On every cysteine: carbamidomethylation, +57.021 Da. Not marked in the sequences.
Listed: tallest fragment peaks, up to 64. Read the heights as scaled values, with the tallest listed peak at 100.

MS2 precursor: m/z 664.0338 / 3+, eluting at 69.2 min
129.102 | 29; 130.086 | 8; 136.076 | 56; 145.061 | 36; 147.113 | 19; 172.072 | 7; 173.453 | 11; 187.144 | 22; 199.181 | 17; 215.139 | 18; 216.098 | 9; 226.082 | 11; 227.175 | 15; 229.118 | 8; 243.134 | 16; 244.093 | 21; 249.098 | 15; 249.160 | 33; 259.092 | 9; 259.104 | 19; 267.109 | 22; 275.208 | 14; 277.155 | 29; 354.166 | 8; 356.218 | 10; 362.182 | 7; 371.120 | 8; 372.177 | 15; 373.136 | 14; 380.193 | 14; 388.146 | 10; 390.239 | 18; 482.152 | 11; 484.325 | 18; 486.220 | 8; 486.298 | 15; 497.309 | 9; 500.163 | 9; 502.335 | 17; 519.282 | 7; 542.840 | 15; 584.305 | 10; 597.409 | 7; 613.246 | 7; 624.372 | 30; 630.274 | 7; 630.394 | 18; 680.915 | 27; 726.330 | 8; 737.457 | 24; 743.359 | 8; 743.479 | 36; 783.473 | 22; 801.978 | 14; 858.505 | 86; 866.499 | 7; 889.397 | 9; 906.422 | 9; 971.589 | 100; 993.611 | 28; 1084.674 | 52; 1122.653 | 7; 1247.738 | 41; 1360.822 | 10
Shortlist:
- SGNEELLYIIDLQNLKK: 99%
PTMs: none
Chemical formula: C89H148N22O29
Matched intensity: 85%
Bond coverage: 14 of 16
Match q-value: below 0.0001
Protein match: Response regulator receiver (SMUL_2404, A0AA86E0E5)
Residues: 187-203
Taxon: Sulfurospirillum multivorans
Ions assigned:
129.102	y1-H2O
130.086	y1-NH3
136.076	imm(Y)
145.061	b2
147.113	y1
172.072	internal GN
199.181	internal LL-CO
215.139	internal EL-CO
216.098	internal NE-CO
226.082	internal NE-H2O
227.175	internal LL
229.118	internal ID
243.134	internal EL
244.093	internal NE
249.160	internal LY-CO
259.092	internal EE
259.104	b3
275.208	y2
277.155	internal LY
354.166	internal EEL-H2O
356.218	internal ELL
371.120	b4-NH3
372.177	internal EEL
373.136	internal NEE
388.146	b4
390.239	internal LLY
484.325	y4-H2O
486.220	internal NEEL
486.298	y8^2
500.163	b5-NH3
502.335	y4
519.282	internal ELLY
542.840	y9^2
613.246	b6-NH3
624.372	y10^2
630.274	b6
630.394	y5
680.915	y11^2
726.330	b7-NH3
737.457	y12^2
743.359	b7
743.479	y6
801.978	y13^2
858.505	y7
866.499	y14^2
889.397	b8-NH3
906.422	b8
971.589	y8
1084.674	y9
1247.738	y10
1360.822	y11

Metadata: The study's record names Sulfurospirillum multivorans and Sulfurospirillum cavolei NBRC 109482. The peptides result from digestion with trypsin. The instrument in this experiment was Orbitrap Fusion; ions were fragmented by HCD.